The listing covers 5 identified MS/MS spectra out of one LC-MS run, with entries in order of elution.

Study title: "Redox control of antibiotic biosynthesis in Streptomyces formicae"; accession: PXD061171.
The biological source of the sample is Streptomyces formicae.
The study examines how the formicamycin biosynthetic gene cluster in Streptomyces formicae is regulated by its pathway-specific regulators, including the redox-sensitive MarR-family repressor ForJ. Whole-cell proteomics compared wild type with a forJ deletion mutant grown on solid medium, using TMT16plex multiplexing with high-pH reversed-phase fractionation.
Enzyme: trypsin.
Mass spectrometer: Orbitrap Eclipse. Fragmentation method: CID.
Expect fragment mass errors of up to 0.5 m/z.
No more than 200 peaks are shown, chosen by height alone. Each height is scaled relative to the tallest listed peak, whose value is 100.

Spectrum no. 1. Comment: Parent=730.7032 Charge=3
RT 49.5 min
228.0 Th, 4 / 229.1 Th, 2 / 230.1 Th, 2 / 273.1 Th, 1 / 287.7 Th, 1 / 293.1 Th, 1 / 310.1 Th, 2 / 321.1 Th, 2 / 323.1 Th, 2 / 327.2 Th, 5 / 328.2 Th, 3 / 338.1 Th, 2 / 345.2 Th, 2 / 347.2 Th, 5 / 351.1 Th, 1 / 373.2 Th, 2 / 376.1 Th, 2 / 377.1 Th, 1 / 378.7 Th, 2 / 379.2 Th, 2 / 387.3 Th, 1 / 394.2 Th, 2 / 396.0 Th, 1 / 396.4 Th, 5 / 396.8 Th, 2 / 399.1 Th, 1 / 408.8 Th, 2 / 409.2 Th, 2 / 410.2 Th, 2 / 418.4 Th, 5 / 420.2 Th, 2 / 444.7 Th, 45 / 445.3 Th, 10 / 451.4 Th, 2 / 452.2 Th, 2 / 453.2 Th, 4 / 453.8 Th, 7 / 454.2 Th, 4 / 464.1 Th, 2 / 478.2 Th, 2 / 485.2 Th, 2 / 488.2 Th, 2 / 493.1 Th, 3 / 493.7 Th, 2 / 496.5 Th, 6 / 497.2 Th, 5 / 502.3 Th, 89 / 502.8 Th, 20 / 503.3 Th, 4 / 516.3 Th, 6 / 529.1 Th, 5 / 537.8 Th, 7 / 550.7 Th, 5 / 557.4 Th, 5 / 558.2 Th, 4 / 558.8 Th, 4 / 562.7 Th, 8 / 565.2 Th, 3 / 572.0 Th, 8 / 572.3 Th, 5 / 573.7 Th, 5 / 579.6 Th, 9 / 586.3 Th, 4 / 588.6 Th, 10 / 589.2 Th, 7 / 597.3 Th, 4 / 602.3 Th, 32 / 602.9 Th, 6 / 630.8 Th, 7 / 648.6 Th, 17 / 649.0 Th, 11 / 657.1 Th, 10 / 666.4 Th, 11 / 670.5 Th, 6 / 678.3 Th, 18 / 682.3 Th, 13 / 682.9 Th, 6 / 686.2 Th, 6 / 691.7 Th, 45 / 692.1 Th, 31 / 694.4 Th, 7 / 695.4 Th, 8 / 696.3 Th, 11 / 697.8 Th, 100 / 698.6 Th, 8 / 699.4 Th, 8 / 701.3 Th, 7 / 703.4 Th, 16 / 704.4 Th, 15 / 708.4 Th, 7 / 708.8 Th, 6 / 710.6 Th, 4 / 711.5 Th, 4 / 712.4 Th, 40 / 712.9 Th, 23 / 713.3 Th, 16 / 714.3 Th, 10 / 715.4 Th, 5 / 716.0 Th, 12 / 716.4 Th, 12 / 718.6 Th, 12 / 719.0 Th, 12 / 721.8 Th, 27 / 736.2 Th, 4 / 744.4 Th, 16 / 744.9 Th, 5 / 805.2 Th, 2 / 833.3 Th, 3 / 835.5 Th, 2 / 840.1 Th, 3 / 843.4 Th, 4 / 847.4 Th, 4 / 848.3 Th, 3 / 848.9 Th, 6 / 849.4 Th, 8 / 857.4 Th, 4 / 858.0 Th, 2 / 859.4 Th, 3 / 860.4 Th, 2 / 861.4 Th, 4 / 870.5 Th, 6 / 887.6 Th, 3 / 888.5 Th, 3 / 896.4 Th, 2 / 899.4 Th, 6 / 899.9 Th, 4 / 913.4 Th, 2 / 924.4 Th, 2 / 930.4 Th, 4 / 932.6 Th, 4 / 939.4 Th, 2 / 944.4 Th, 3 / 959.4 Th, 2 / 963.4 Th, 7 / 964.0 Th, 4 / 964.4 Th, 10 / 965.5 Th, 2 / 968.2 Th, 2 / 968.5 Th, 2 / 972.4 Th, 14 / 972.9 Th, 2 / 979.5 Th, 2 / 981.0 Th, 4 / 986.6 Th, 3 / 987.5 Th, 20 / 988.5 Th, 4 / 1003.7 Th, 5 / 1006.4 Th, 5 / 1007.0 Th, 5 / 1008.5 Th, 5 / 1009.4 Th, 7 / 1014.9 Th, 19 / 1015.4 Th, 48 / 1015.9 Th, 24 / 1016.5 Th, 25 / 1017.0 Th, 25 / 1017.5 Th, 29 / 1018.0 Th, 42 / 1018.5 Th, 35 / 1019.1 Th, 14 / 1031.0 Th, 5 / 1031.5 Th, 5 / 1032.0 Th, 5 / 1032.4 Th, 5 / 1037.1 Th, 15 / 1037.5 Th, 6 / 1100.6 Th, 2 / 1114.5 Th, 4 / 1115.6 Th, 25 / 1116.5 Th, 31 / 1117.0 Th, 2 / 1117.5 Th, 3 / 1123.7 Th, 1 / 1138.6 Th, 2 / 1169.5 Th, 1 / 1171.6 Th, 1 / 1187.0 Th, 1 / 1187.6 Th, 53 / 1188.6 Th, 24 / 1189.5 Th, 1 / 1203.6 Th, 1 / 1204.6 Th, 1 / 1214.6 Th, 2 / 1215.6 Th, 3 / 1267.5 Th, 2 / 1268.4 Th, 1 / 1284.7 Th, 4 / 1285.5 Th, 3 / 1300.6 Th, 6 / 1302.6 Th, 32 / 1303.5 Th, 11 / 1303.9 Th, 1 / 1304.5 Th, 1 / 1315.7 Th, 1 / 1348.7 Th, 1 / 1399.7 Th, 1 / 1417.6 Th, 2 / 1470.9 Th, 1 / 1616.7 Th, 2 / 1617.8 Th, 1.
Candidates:
* [TMTpro]-LRAQDDAEGARPETEEV 99%
Theoretical neutral mass: 2189.0885 Da
Precursor error: -0.3 ppm
Share of listed intensity explained: 29%
Source protein: Cobalt transport protein CbiN (cbiN, A0A291QM59)
Assigned peaks: b1 (418.4), b5(2+) (444.7), b6(2+) (502.3), b8(2+) (602.3), b15(3+) (649.0), b10(2+) (666.4), b16(3+) (691.7), y6 (703.4), b11(2+) (744.4), y7 (859.4), y7 iso1 (860.4), y8 (930.4), b15(2+) (972.4), y9 (987.5), y9 iso1 (988.5), b6 (1003.7), b16(2+) (1037.1), y10 (1116.5), y11 (1187.6), y11 iso1 (1188.6), y12 (1302.6), y12 iso1 (1303.5), y15 (1616.7), y15 iso1 (1617.8)

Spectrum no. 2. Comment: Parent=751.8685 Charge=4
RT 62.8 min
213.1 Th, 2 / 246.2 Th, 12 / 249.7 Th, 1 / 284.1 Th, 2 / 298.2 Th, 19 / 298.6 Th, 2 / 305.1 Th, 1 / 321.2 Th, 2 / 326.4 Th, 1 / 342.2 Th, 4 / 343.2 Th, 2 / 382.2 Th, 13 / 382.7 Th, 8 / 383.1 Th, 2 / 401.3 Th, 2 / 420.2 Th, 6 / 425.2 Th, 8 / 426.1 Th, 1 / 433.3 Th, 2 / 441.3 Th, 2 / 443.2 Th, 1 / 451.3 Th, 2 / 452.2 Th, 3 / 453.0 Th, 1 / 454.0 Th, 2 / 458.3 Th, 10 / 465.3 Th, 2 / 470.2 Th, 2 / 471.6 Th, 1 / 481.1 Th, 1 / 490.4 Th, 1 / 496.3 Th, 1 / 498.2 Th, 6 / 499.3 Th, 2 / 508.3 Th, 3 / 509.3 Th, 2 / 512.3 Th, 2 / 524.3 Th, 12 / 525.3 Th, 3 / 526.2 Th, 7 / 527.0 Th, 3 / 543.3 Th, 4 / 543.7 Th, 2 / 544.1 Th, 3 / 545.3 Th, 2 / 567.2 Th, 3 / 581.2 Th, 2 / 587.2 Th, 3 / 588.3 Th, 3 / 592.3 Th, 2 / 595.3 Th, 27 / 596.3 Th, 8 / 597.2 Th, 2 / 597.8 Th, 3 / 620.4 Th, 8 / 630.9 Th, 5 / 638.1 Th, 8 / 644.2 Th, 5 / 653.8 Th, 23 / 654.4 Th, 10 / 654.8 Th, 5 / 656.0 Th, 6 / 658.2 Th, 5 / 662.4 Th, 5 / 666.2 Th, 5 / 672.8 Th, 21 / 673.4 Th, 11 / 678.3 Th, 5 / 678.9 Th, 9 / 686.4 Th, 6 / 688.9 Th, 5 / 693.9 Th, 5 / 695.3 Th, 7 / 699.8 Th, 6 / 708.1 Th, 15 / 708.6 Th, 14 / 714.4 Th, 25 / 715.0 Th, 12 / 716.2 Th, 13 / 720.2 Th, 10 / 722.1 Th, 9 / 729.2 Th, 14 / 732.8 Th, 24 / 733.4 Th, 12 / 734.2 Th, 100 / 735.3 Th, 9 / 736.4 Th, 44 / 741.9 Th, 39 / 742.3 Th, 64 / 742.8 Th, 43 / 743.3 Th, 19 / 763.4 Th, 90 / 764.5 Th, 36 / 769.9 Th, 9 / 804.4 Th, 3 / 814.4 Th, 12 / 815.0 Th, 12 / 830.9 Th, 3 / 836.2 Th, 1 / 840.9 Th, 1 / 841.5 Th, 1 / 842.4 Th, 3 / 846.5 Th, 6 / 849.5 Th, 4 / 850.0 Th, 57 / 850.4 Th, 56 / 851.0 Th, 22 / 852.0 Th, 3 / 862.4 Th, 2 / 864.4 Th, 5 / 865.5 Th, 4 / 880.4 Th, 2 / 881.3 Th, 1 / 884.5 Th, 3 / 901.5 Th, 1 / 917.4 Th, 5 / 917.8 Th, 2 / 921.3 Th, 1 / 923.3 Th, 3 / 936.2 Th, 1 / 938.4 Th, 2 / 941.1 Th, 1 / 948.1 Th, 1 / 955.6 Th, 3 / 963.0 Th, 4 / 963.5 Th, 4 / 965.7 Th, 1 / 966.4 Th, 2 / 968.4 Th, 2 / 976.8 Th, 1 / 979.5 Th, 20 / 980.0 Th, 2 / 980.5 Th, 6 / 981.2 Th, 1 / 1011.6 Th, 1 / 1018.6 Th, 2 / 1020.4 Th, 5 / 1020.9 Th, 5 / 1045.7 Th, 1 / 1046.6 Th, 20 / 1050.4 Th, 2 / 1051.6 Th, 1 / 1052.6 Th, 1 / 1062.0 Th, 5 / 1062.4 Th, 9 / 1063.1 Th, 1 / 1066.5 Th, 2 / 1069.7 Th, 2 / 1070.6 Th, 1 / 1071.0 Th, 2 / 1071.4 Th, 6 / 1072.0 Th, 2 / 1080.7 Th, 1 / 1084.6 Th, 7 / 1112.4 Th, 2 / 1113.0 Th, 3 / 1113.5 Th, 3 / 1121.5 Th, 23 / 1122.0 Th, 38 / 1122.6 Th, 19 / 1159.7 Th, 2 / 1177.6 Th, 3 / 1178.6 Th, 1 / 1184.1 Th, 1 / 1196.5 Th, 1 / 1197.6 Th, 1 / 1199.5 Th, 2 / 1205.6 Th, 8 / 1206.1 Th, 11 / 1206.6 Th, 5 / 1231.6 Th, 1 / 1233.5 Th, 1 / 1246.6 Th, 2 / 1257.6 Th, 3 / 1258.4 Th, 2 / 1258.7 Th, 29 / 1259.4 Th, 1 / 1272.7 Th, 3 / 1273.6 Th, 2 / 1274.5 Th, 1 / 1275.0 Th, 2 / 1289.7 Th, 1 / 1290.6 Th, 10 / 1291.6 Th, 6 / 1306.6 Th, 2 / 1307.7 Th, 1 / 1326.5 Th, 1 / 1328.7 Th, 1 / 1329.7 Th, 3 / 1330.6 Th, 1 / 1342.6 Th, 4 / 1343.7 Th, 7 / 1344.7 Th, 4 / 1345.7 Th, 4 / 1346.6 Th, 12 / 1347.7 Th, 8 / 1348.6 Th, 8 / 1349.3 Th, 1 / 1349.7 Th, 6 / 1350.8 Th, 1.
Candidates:
* [TMTpro]-RYEEEYGLPDAAPEDTTPAPPPER 90%
Theoretical neutral mass: 3003.4423 Da
Precursor error: +0.9 ppm
Share of listed intensity explained: 25%
Source protein: Nucleic acid/nucleotide deaminase of polymorphic system toxin (KY5_3319c, A0A291QA14)
Assigned peaks: y5(2+) (298.2), y7(2+) (382.2), y3 (401.3), y4 (498.2), y4 iso1 (499.3), y5 (595.3), y12(2+) (653.8), b8(2+) (672.8), b3-NH3 (736.4), y7 (763.4), y7 iso1 (764.5), b11(2+) (814.4), b12(2+) (850.0), b17(2+) (1122.0), b19(2+) (1206.1), y12 (1306.6), y12 iso1 (1307.7)

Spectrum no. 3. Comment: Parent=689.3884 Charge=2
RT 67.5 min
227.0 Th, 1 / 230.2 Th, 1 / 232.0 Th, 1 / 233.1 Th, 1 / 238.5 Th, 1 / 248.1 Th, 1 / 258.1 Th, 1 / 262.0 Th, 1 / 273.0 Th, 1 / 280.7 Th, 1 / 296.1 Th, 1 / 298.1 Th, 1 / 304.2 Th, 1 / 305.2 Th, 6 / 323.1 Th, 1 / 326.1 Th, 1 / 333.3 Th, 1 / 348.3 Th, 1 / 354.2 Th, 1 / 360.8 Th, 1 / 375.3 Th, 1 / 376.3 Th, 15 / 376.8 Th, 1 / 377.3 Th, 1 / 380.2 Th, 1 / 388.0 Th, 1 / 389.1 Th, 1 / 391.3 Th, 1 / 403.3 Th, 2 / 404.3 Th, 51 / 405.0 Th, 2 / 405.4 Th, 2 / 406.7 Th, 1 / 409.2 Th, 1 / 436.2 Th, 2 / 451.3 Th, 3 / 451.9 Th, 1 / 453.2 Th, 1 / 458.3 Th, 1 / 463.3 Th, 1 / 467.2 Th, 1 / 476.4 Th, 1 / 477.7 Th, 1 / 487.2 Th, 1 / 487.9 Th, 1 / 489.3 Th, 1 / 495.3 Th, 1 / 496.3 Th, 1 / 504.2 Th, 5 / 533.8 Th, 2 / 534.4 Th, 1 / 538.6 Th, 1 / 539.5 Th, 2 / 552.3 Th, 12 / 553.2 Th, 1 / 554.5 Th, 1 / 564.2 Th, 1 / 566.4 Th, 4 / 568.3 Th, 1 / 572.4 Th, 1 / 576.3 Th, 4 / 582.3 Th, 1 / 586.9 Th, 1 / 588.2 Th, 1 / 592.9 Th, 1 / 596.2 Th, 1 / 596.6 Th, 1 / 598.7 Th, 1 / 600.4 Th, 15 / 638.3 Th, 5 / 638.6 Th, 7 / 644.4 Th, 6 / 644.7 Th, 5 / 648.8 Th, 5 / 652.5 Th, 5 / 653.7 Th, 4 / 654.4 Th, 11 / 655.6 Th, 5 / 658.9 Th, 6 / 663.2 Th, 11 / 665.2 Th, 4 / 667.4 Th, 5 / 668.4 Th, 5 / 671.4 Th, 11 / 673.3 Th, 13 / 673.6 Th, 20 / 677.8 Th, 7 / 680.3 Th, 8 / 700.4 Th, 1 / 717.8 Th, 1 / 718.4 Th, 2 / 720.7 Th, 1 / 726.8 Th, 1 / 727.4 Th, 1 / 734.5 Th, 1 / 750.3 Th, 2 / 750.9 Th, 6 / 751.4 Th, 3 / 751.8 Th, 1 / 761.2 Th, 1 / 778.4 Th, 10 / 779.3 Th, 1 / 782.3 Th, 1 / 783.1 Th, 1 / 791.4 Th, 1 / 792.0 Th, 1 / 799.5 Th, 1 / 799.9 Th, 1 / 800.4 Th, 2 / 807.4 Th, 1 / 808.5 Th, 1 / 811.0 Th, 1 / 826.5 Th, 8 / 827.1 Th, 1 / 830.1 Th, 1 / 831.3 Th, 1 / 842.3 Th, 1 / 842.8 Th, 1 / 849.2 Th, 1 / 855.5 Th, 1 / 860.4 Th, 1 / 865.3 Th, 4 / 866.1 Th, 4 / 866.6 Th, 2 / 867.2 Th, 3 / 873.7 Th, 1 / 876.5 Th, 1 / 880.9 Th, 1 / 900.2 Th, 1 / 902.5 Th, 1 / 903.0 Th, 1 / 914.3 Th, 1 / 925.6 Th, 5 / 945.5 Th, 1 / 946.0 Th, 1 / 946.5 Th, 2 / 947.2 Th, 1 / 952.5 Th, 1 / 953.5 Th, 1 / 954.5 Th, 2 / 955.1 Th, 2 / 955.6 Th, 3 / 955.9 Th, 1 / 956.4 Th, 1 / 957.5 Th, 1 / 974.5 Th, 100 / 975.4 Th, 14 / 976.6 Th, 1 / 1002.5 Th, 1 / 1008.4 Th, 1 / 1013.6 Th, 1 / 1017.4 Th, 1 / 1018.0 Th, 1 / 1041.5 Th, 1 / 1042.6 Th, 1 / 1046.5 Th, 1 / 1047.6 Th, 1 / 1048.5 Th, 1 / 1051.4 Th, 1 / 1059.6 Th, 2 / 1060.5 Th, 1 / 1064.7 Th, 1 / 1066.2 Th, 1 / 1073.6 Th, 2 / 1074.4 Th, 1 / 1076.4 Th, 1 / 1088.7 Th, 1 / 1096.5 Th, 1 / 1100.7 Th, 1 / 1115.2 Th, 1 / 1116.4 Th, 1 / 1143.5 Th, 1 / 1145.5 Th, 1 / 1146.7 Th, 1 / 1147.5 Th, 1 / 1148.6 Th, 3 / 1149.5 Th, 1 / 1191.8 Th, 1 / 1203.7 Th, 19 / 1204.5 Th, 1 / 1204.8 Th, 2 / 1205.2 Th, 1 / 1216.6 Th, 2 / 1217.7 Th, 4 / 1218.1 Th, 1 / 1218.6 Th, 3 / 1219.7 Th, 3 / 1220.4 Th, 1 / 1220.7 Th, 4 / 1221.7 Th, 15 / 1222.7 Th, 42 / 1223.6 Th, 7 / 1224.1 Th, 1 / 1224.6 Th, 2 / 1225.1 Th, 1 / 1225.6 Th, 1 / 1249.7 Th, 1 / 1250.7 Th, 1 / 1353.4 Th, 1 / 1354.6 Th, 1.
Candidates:
* [TMTpro]-VPVPEVYDR 99%
Theoretical neutral mass: 1376.7625 Da
Precursor error: -0.2 ppm
Share of listed intensity explained: 39%
Source protein: Uncharacterized protein (KY5_5699, A0A291QGR9)
Assigned peaks: a1 (376.3), b1 (404.3), y4 (552.3), y4 iso1 (553.2), b3 (600.4), p-H2O(2+) (680.3), y6 (778.4), y6 iso1 (779.3), b5 (826.5), b6 (925.6), y8 (974.5), y8 iso1 (975.4), b8 (1203.7)

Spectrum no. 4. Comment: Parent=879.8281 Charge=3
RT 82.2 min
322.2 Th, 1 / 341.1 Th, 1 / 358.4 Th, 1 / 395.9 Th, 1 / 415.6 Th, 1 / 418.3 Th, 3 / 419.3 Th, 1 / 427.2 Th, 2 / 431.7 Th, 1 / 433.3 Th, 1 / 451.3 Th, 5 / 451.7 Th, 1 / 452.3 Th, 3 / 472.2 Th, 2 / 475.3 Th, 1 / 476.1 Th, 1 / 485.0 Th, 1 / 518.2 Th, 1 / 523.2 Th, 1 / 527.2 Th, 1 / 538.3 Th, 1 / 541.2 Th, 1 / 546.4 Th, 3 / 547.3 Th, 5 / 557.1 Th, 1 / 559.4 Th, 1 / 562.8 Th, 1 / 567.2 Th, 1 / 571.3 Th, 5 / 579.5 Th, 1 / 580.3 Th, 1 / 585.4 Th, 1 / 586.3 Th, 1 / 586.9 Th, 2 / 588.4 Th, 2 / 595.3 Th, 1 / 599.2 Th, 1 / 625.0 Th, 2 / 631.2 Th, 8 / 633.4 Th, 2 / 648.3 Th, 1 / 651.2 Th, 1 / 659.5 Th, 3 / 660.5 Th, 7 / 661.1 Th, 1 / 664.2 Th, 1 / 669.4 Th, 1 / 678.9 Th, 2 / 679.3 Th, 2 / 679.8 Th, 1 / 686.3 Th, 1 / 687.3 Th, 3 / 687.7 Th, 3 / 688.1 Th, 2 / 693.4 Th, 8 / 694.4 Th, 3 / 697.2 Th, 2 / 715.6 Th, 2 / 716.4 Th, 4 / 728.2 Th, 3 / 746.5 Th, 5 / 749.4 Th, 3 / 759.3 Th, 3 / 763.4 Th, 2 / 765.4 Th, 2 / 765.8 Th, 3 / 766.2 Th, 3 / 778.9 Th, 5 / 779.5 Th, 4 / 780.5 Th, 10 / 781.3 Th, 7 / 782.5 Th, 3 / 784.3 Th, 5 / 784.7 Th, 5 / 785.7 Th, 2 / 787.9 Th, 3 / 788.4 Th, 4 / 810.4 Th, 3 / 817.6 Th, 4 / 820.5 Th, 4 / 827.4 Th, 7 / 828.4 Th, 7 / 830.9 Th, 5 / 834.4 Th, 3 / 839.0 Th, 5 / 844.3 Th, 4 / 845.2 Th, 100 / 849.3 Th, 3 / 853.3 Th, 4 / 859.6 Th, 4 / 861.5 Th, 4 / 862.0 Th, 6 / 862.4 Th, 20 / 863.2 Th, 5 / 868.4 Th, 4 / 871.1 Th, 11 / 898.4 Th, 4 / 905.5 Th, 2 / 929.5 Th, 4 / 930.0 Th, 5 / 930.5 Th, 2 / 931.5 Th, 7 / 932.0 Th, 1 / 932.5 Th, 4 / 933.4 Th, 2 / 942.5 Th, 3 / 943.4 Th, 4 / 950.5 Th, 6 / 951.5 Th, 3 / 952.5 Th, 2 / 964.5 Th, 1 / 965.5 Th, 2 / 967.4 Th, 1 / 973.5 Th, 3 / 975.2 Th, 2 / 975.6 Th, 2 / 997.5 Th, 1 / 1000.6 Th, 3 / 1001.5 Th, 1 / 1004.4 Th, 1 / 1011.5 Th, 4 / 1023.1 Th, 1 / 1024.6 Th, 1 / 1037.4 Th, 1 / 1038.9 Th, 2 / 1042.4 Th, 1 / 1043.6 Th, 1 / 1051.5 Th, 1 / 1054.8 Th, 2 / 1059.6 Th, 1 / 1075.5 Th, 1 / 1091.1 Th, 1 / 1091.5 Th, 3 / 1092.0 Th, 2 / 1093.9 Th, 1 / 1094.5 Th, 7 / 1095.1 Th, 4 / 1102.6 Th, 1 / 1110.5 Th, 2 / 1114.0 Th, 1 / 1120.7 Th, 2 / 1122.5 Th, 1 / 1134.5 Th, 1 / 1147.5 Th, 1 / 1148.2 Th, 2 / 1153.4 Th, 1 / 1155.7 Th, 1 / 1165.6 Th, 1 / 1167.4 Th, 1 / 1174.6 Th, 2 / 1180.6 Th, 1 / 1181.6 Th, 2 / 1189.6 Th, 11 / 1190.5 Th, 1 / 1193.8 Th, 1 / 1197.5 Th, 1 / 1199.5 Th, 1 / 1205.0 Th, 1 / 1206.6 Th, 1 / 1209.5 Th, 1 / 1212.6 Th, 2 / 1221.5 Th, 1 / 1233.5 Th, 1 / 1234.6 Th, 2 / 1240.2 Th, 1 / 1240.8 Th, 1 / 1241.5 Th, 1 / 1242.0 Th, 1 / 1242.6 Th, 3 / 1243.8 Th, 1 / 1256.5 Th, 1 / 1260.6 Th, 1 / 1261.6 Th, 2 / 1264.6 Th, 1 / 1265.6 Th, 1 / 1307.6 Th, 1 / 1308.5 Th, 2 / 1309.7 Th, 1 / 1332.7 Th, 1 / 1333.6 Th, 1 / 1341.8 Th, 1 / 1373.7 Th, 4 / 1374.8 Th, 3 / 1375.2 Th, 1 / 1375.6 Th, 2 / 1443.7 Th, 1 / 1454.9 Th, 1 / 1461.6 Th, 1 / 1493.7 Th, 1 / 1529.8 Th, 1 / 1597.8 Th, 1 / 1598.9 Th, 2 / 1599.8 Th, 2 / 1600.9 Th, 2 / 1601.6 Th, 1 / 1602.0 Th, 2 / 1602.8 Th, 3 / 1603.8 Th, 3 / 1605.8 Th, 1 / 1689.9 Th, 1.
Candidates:
* [TMTpro]-DNLVLDTNALGSGIAVSNQK[TMTpro] 90%
Theoretical neutral mass: 2636.4630 Da
Precursor error: -0.2 ppm
Share of listed intensity explained: 22%
Source protein: Mycodextranase (KY5_7912c, A0A291QM58)
Assigned peaks: y1 (451.3), b9(2+) (631.2), y3 (693.4), y3 iso1 (694.4), b4 (746.5), y4-NH3 (763.4), y4 (780.5), y4 iso1 (781.3), b13(2+) (787.9), b5 (859.6), y5-H2O (861.5), y5-NH3 (862.4), y5-NH3 iso1 (863.2), b15-H2O(2+) (871.1), b16(2+) (929.5), y6 (950.5), y6 iso1 (951.5), y8 (1120.7), b8 (1189.6), b8 iso1 (1190.5), b10 (1373.7), b10 iso1 (1374.8)

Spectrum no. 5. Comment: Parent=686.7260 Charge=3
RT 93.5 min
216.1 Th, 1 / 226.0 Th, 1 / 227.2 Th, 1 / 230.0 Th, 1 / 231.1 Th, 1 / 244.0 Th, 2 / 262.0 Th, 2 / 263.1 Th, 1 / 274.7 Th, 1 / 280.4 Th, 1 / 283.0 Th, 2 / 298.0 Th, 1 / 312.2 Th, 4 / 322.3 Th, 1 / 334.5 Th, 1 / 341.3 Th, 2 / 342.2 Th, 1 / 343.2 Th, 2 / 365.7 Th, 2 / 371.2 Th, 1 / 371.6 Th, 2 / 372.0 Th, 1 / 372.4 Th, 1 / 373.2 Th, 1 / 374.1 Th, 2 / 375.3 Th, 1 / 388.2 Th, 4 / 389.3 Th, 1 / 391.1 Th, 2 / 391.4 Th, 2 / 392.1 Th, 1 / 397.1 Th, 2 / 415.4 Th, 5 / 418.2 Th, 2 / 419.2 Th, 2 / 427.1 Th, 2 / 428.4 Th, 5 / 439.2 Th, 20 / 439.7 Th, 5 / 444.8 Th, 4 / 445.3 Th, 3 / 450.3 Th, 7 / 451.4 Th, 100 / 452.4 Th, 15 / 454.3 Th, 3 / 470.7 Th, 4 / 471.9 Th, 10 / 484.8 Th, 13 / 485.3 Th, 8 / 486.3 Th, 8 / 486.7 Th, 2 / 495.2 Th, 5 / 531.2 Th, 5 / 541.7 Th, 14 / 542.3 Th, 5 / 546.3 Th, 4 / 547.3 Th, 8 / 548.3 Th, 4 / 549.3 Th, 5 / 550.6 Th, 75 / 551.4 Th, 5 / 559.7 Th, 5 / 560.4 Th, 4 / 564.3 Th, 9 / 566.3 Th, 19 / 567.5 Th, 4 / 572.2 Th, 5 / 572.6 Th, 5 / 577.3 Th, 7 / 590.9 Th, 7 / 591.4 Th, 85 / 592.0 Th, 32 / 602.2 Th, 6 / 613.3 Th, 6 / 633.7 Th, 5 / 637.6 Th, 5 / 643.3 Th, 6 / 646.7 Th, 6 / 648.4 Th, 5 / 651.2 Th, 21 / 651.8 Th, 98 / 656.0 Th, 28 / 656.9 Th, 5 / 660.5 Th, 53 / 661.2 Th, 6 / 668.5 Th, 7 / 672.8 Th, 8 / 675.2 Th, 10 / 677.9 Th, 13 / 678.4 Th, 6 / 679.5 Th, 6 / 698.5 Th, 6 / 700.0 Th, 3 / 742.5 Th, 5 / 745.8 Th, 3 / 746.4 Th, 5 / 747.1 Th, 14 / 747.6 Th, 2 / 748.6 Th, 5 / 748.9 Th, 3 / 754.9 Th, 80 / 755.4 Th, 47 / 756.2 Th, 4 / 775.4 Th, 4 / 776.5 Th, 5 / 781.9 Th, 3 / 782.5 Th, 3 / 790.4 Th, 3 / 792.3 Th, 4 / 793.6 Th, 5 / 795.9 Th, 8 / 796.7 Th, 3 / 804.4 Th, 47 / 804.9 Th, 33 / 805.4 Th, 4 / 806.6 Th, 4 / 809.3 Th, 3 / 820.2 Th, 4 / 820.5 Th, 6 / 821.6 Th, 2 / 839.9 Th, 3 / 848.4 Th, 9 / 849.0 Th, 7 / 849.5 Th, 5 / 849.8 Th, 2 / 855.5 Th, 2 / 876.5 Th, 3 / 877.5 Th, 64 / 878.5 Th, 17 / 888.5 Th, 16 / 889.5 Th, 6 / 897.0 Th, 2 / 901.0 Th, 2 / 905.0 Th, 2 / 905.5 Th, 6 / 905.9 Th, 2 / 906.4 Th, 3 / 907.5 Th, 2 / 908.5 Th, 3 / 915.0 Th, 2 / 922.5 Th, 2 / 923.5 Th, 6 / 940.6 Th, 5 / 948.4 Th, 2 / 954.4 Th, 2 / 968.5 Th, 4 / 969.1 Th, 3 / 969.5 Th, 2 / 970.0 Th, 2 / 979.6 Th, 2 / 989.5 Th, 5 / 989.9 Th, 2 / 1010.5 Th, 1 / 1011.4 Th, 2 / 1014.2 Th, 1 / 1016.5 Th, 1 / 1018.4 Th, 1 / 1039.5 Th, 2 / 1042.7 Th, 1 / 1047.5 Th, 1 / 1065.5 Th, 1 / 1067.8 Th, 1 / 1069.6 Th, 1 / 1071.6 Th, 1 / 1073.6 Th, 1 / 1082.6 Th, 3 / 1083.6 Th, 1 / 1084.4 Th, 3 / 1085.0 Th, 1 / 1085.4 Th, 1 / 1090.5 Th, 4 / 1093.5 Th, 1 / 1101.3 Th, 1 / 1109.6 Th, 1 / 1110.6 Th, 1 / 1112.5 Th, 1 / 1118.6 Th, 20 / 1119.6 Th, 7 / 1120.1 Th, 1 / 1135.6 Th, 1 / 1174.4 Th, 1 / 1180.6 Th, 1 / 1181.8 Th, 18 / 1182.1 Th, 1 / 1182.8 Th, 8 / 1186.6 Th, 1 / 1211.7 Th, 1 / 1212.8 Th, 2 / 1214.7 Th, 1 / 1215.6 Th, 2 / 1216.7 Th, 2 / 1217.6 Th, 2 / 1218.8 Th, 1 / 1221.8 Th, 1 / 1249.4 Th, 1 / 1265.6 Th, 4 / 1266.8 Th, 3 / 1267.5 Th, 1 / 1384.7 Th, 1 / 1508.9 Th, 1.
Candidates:
* [TMTpro]-LELDITEFNEVK[TMTpro] 99%
Theoretical neutral mass: 2057.1542 Da
Precursor error: +1.0 ppm
Share of listed intensity explained: 31%
Source protein: Uncharacterized protein (KY5_2359c, A0A291Q7B8)
Assigned peaks: b1 (418.2), y1 (451.4), y1 iso1 (452.4), b2 (547.3), y2 (550.6), y2 iso1 (551.4), b3 (660.5), y3 (679.5), y9(2+) (700.0), b10(2+) (754.9), y4-NH3 (776.5), b11(2+) (804.4), b5 (888.5), b5 iso1 (889.5), y5 (940.6), b6 (989.5), b7 (1118.6), b7 iso1 (1119.6)